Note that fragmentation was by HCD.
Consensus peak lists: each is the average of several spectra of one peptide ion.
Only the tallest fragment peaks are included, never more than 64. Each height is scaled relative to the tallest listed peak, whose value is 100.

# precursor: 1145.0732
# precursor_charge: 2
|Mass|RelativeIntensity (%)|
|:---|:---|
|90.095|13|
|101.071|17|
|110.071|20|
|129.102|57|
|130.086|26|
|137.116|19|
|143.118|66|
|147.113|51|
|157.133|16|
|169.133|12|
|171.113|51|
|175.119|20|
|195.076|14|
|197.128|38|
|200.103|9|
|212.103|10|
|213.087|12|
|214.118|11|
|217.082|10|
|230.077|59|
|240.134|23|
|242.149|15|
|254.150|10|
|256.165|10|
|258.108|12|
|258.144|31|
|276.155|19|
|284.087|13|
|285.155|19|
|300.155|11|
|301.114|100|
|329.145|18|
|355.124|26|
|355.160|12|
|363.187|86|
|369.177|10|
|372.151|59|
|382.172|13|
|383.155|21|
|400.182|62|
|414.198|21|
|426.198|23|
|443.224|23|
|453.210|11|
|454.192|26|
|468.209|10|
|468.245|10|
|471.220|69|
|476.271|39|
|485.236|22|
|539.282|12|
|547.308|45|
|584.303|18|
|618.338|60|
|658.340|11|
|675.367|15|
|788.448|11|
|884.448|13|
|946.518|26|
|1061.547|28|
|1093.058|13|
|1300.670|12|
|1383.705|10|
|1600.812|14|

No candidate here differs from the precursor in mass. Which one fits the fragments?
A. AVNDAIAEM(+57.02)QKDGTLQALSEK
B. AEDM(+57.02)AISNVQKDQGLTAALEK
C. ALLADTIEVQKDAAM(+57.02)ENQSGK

A = AVNDAIAEM(+57.02)QKDGTLQALSEK. How many b and y ions does each candidate match? 14 for A, 2 for B and 1 for C.

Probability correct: 0.95
Ion assignments: 101.071 = Q immonium, 129.102 = y1-H2O, 130.086 = y1-NH3, 143.118 = a2, 147.113 = y1, 171.113 = b2, 200.103 = internal-QA, 214.118 = internal-VN, 217.082 = internal-SE, 230.077 = internal-ND, 242.149 = internal-LQ, 256.165 = internal-AIA, 258.144 = y2-H2O, 276.155 = y2, 285.155 = b3, 300.155 = internal-DAI, 301.114 = internal-NDA, 329.145 = internal-VND, 363.187 = y3, 382.172 = b4-H2O, 383.155 = b4-NH3, 400.182 = b4, 414.198 = internal-NDAI, 443.224 = a5, 453.210 = b5-H2O, 454.192 = b5-NH3, 471.220 = b5, 476.271 = y4, 547.308 = y5, 584.303 = b6, 658.340 = y6-NH3, 675.367 = y6, 788.448 = y7, 946.518 = y9, 1061.547 = y10, 1300.670 = y12-NH3